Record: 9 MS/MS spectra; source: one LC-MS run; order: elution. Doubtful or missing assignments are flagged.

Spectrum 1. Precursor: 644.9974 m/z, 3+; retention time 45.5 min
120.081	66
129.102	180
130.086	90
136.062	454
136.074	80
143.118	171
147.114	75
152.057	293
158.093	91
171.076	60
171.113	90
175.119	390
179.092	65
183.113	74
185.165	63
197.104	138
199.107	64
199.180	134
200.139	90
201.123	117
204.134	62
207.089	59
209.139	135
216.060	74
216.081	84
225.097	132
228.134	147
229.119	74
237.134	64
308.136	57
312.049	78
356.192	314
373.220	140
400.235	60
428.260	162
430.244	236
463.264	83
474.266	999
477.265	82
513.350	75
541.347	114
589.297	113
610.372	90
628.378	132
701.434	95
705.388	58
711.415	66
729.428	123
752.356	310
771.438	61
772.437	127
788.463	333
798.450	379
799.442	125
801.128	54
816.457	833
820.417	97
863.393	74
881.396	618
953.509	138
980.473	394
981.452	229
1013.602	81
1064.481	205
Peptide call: RGITISTSHVEYDTPTR
How sure: very strong, 99%
Fragment matches: 175.12 y1; 373.22 y3; 474.27 y4; 589.30 y5; 752.36 y6; 881.40 y7; 980.47 y8; 428.26 b4; 541.35 b5; 628.38 b6; 729.43 b7; 816.46 b8; 953.51 b9; 477.27 b9^2+; 158.09 y1-NH3; 356.19 y3-NH3; 863.39 y7-H2O; 197.10 b2-NH3; 610.37 b6-H2O; 711.42 b7-H2O; 798.45 b8-H2O; 799.44 b8-NH3; 820.42 b15-H2O^2+; 513.35 a5; 701.43 a7; 788.46 a8; 143.12 int. GI-CO; 171.11 int. GI; 183.11 int. IS-H2O; 199.11 int. TP; 201.12 int. IS; 207.09 int. SH-H2O; 209.14 int. HV-CO; 225.10 int. SH; 229.12 int. VE; 237.13 int. HV; 136.07 Imm-Y

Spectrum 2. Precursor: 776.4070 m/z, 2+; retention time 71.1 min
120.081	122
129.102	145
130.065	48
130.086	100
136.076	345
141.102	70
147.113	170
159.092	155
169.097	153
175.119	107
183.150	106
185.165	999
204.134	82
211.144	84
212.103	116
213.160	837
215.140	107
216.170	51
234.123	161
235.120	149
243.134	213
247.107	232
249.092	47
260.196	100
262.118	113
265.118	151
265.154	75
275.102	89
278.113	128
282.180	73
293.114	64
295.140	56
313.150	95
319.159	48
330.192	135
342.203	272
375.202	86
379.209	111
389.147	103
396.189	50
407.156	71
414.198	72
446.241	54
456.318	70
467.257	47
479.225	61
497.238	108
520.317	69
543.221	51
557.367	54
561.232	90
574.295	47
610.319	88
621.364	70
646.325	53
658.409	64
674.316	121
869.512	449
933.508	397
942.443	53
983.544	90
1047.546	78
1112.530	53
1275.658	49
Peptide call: VLEYNPNTTM(ox)IIK
How sure: very strong, 99%
Fragment matches: 147.11 y1; 260.20 y2; 520.32 y4; 621.36 y5; 933.51 y8; 467.26 y8^2+; 1047.55 y9; 213.16 b2; 342.20 b3; 129.10 y1-H2O; 130.09 y1-NH3; 456.32 y4-CH4SO; 557.37 y5-CH4SO; 658.41 y6-CH4SO; 869.51 y8-CH4SO; 1275.66 y11-CH4SO; 185.17 a2; 212.10 int. NP; 215.14 int. LE-CO; 243.13 int. LE; 249.09 int. TM(ox); 265.12 int. EY-CO; 275.10 int. EY-H2O; 278.11 int. YN; 293.11 int. EY; 295.14 int. PNT-H2O; 313.15 int. PNT; 389.15 int. EYN-H2O; 407.16 int. EYN; 414.20 int. PNTT; 561.23 int. PNTTM(ox); 674.32 int. PNTTM(ox)I; 136.08 Imm-Y

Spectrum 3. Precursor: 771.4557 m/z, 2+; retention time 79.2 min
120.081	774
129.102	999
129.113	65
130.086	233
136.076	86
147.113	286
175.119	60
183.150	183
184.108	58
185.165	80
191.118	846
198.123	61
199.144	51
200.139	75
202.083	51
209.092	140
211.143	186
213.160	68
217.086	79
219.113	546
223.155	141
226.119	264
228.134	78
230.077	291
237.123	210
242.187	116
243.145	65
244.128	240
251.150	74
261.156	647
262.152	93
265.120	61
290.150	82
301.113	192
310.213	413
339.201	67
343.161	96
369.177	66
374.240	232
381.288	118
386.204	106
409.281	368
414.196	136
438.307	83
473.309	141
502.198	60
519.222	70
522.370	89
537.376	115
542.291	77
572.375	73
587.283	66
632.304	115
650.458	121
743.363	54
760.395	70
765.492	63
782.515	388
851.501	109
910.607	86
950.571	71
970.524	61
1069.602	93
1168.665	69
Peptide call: AFANN(deam)LKPIVVINK
How sure: weak, 50%
Alternative assignments: AFAN(deam)NLKPIVVINK (weak, 45%)
The site of the modification is ambiguous.
Fragment matches (first sequence): 147.11 y1; 261.16 y2; 374.24 y3; 473.31 y4; 572.38 y5; 782.52 y7; 910.61 y8; 219.11 b2; 290.15 b3; 519.22 b5; 632.30 b6; 760.40 b7; 970.52 b9; 1069.60 b10; 1168.67 b11; 129.10 y1-H2O; 130.09 y1-NH3; 243.15 y2-H2O; 244.13 y2-NH3; 765.49 y7-NH3; 502.20 b5-NH3; 743.36 b7-NH3; 191.12 a2; 262.15 a3; 183.15 int. PI-CO; 185.17 int. IV-CO; 199.14 int. VV; 200.14 int. IN-CO; 202.08 int. NN(deam)-CO; 211.14 int. PI; 213.16 int. IV; 228.13 int. IN; 230.08 int. NN(deam); 242.19 int. LK; 301.11 int. ANN(deam); 310.21 int. PIV; 343.16 int. NN(deam)L; 409.28 int. PIVV; 414.20 int. ANN(deam)L; 438.31 int. KPIV; 120.08 Imm-F

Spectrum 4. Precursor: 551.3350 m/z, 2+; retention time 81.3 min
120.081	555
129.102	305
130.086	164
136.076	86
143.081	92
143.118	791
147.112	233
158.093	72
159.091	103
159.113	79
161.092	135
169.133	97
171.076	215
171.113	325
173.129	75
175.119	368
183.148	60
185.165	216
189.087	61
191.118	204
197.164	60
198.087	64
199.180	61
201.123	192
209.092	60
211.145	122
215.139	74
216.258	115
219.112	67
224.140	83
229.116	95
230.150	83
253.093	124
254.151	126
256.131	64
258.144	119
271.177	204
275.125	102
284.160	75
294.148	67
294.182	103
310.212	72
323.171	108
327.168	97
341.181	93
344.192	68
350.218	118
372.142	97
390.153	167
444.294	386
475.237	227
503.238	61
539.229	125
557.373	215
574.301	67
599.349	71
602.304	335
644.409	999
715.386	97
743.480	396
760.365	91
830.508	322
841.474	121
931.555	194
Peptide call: GLTSVSLGVIR
How sure: very strong, 99%
Fragment matches: 175.12 y1; 444.29 y4; 557.37 y5; 644.41 y6; 743.48 y7; 830.51 y8; 931.56 y9; 171.11 b2; 158.09 y1-NH3; 271.18 y2-NH3; 254.15 b3-H2O; 341.18 b4-H2O; 143.12 a2; 161.09 int. TS-CO; 171.08 int. TS-H2O; 173.13 int. SL-CO; 189.09 int. TS; 201.12 int. SL; 215.14 int. LT; 258.14 int. SLG

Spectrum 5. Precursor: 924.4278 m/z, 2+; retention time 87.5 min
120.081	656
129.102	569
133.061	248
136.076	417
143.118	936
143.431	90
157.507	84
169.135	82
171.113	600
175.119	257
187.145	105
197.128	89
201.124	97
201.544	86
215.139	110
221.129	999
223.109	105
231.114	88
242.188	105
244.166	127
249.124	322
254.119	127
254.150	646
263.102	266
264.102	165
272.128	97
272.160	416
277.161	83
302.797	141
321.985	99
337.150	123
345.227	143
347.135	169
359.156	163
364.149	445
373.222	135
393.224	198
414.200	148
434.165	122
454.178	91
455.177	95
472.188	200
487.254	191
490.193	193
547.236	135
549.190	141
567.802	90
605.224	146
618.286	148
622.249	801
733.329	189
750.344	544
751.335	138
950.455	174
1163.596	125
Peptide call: GITFDSGGYSIKPSSSMN
How sure: strong, 90%
Fragment matches: 133.06 y1; 264.10 y2; 622.25 y6; 750.34 y7; 950.46 y9; 171.11 b2; 272.16 b3; 605.22 y6-NH3; 254.15 b3-H2O; 143.12 a2; 244.17 a3; 187.15 int. IT-CO; 197.13 int. IT-H2O; 201.12 int. SI; 215.14 int. IT; 221.13 int. TF-CO; 231.11 int. TF-H2O; 242.19 int. IK; 249.12 int. TF; 263.10 int. FD; 359.16 int. PSSS; 364.15 int. TFD; 490.19 int. PSSSM; 120.08 Imm-F; 136.08 Imm-Y

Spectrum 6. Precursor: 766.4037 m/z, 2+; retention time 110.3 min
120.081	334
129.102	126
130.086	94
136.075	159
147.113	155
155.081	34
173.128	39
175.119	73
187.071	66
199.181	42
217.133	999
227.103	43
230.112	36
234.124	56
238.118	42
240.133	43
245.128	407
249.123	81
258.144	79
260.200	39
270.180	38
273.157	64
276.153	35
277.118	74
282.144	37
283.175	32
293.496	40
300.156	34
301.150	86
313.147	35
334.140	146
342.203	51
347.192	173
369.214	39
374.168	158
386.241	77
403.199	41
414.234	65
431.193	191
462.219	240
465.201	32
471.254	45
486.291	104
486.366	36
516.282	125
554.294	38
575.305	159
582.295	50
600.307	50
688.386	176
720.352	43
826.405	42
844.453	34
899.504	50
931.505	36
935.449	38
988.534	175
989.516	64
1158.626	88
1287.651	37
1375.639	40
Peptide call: PFEGLGSGVIIDAEK
How sure: very strong, 99%
Fragment matches: 147.11 y1; 276.15 y2; 347.19 y3; 462.22 y4; 575.31 y5; 688.39 y6; 931.51 y9; 988.53 y10; 1158.63 y12; 245.13 b2; 374.17 b3; 431.19 b4; 129.10 y1-H2O; 130.09 y1-NH3; 258.14 y2-H2O; 414.23 y8-NH3^2+; 826.41 b9-H2O; 217.13 a2; 403.20 a4; 187.07 int. EG; 249.12 int. FE-CO; 270.18 int. GVI; 277.12 int. FE; 282.14 int. EGL-H2O; 300.16 int. EGL; 301.15 int. GSGV; 334.14 int. FEG; 342.20 int. IID; 120.08 Imm-F

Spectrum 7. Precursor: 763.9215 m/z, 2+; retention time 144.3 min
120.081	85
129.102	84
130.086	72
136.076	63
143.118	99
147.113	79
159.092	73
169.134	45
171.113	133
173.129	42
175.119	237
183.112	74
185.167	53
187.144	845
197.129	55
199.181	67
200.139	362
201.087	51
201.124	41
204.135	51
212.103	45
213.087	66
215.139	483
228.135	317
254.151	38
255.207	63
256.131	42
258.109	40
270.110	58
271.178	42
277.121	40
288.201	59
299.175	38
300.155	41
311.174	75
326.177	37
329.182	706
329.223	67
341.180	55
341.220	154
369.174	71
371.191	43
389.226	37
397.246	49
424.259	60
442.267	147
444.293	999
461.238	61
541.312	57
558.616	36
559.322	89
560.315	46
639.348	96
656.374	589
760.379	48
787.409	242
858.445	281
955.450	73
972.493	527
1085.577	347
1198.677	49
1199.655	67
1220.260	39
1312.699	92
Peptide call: TINLLNAMPN(deam)GVIR
How sure: very strong, 99%
Fragment matches: 175.12 y1; 288.20 y2; 444.29 y4; 559.32 y5; 656.37 y6; 787.41 y7; 858.45 y8; 972.49 y9; 1085.58 y10; 1198.68 y11; 1312.70 y12; 215.14 b2; 329.18 b3; 442.27 b4; 271.18 y2-NH3; 639.35 y6-NH3; 197.13 b2-H2O; 311.17 b3-H2O; 424.26 b4-H2O; 187.14 a2; 200.14 int. IN-CO; 213.09 int. PN(deam); 228.14 int. IN; 270.11 int. PN(deam)G; 341.22 int. INL; 369.17 int. PN(deam)GV

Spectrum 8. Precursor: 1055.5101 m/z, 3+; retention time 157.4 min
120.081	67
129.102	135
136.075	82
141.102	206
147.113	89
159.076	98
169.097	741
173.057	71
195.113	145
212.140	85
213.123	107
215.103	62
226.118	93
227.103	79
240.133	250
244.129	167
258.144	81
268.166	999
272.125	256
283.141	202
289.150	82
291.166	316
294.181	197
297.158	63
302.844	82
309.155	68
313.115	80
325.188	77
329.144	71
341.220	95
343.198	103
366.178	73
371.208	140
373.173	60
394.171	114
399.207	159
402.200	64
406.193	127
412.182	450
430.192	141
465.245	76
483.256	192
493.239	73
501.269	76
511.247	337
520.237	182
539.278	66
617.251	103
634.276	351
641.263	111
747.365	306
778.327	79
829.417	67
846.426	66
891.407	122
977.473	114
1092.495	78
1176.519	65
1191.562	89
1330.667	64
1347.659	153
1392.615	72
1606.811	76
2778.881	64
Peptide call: GTVN(deam)GVPAVMPGQWGDHLGVVDMVINNDSGK
How sure: very strong, 98%
Fragment matches: 147.11 y1; 291.17 y3; 406.19 y4; 520.24 y5; 634.28 y6; 747.37 y7; 846.43 y8; 977.47 y9; 1092.50 y10; 1191.56 y11; 1347.66 y13; 159.08 b2; 258.14 b3; 373.17 b4; 430.19 b5; 129.10 y1-H2O; 617.25 y6-NH3; 240.13 b3-H2O; 412.18 b5-H2O; 511.25 b6-H2O; 402.20 a5; 268.17 int. VPA; 272.13 int. VN(deam)G; 283.14 int. PGQ; 325.19 int. GVPA; 366.18 int. DHL; 399.21 int. PAVM; 641.26 int. PGQWGD

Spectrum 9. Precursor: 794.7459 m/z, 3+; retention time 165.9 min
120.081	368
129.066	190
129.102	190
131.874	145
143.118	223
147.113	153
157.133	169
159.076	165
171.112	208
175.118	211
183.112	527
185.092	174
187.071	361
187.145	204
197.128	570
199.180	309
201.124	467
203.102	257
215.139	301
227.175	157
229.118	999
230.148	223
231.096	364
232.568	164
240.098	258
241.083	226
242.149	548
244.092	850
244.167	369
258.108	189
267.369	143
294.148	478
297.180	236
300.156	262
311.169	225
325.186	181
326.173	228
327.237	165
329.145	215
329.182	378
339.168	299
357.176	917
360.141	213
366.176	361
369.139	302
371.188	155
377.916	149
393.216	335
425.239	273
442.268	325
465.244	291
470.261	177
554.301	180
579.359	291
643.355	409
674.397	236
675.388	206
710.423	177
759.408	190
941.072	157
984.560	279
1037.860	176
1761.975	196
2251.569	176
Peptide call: LDAGLLTEEQAQELIDHLVM(ox)K
How sure: strong, 90%
Fragment matches: 147.11 y1; 294.15 y2; 393.22 y3; 643.36 y5; 984.56 y8; 229.12 b2; 300.16 b3; 357.18 b4; 470.26 b5; 129.10 y1-H2O; 230.15 y2-CH4SO; 579.36 y5-CH4SO; 371.19 y6-NH3^2+; 339.17 b4-H2O; 201.12 a2; 329.18 a4; 442.27 a5; 242.15 int. AGL; 244.09 int. DAG; 329.15 int. EQA; 360.14 int. TEE; 366.18 int. IDH; 465.24 int. DHLV

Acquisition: The study's record names Candida albicans and Proteus mirabilis HI4320. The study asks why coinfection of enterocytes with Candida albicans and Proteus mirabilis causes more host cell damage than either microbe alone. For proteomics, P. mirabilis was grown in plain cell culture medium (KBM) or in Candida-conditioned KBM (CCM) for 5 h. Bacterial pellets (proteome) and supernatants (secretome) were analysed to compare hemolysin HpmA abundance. Proteolytic enzyme: trypsin. Measured on Q Exactive HF.